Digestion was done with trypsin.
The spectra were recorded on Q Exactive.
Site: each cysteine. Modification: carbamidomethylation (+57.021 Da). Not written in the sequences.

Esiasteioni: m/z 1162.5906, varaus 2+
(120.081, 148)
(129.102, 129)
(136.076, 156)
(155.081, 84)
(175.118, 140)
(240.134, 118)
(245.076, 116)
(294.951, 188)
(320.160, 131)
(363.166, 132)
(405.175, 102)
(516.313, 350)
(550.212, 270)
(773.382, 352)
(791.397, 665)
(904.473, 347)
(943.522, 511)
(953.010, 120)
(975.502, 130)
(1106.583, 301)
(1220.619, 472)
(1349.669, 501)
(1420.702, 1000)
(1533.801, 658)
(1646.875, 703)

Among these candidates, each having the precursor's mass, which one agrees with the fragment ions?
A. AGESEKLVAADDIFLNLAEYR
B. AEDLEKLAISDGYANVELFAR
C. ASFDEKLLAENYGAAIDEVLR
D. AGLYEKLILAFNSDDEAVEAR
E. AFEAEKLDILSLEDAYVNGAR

Candidate C. Matched fragment ions of the b and y series: 1 for A, 1 for B, 13 for C, 2 for D and 3 for E.

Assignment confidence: firm, 99%
Identified fragments: 175.118: y_1, 516.313: y_4, 943.522: y_9, 1106.583: y_10, 1220.619: y_11, 1349.669: y_12, 1420.702: y_13, 1533.801: y_14, 1646.875: y_15, 550.212: b_5, 791.397: b_7, 904.473: b_8, 975.502: b_9, 773.382: b_7-H2O, 245.076: int. DE, 363.166: int. YGAA, 120.081: F immonium, 136.076: Y immonium